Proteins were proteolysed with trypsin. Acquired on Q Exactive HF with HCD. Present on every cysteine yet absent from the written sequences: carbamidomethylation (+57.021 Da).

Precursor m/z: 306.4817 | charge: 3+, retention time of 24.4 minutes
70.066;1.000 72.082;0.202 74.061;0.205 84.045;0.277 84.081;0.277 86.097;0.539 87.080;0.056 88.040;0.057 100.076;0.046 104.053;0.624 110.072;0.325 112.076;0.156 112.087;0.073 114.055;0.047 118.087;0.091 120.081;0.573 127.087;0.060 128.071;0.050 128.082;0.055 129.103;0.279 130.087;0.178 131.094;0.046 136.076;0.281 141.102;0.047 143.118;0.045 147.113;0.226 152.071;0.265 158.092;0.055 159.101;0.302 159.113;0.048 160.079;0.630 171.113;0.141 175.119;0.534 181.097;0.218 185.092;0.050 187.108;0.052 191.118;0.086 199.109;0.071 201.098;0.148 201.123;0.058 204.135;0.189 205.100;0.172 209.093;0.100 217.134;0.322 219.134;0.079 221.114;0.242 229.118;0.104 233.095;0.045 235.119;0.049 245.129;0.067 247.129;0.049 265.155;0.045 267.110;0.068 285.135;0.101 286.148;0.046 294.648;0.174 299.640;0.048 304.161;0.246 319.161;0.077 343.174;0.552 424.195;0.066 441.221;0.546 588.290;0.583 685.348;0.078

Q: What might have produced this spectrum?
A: MTPFHER
Chance of being right: 0.99

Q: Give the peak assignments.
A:
  70.066 immonium P
  74.061 immonium T
  84.045 immonium E-H2O
  104.053 immonium M
  110.072 immonium H
  112.087 immonium R-NH3
  120.081 immonium F
  158.092 y1-NH3+
  171.113 TP-CO internal
  175.119 y1+
  181.097 TP-H2O internal
  199.109 TP internal
  205.100 a2+
  217.134 PF-CO internal
  221.114 y3++
  229.118 y5+++
  233.095 b2+
  245.129 PF internal
  267.110 HE internal
  285.135 FH internal
  286.148 y2-H2O+
  294.648 y4++
  304.161 y2+
  343.174 y5++
  424.195 y3-NH3+
  441.221 y3+
  588.290 y4+
  685.348 y5+